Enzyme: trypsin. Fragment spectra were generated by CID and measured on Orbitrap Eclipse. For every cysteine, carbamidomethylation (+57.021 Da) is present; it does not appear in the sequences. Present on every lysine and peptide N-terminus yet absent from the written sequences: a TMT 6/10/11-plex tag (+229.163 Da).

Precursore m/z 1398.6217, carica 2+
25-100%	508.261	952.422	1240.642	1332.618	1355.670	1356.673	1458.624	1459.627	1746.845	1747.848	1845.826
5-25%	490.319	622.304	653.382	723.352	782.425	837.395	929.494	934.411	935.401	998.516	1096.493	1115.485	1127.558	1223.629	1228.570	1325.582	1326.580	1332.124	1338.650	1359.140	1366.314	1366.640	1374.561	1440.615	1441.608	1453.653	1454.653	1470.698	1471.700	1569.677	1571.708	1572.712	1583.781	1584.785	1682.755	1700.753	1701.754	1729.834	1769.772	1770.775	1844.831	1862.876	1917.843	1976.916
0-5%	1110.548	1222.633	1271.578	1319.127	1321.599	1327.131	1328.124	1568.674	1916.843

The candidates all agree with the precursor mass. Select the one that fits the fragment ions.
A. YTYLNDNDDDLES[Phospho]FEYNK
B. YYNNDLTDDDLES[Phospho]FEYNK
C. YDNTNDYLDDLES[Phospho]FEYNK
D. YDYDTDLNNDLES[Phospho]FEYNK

(C)
b and y ion matches: 11 for A, 11 for B, 18 for C and 10 for D.

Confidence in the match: 99%
Ion assignments:
m/z 490.319: y2
m/z 653.382: y3
m/z 782.425: y4
m/z 929.494: y5
m/z 1096.493: y6
m/z 1453.653: y9
m/z 1568.674: y10
m/z 1844.831: y12
m/z 508.261: b2
m/z 622.304: b3
m/z 723.352: b4
m/z 837.395: b5
m/z 952.422: b6
m/z 1115.485: b7
m/z 1228.570: b8
m/z 1458.624: b10
m/z 1571.708: b11
m/z 1700.753: b12
m/z 998.516: y6-98
m/z 1127.558: y7-98
m/z 1240.642: y8-98
m/z 1321.599: y8-17
m/z 1355.670: y9-98
m/z 1470.698: y10-98
m/z 1583.781: y11-98
m/z 1746.845: y12-98
m/z 934.411: b6-18
m/z 935.401: b6-17
m/z 1325.582: b9-18
m/z 1326.580: b9-17
m/z 1440.615: b10-18
m/z 1441.608: b10-17
m/z 1682.755: b12-18
m/z 1769.772: b13-98
m/z 1916.843: b14-98
m/z 1356.673: y9-98 M+1
m/z 1454.653: y9 M+1
m/z 1459.627: b10 M+1
m/z 1471.700: y10-98 M+1
m/z 1569.677: y10 M+1
m/z 1572.712: b11 M+1
m/z 1584.785: y11-98 M+1
m/z 1701.754: b12 M+1
m/z 1770.775: b13-98 M+1
m/z 1845.826: y12 M+1